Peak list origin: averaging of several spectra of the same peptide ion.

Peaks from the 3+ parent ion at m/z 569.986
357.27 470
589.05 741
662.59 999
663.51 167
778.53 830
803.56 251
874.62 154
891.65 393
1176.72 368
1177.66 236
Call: VADVFAVDIHPAAVVGK
Estimated confidence: 90%
Modified residues: none; Theoretical neutral mass: 1706.9356 Da; Explained intensity: 91%; Bonds covered: 4 of 16; Residues whose order the peaks leave open: V1-V4, A6-D8, H10-K17
Fragment ions:
ion	m/z
y8	778.53
y9	891.65
y12	1176.72
y12++	589.05
y13++	662.59
y9-NH3	874.62
a4	357.27
y12 isotope	1177.66

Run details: Sample origin: Zea mays. Peptide fragmentation: HCD. Fragment m/z values are accurate only to about 0.5.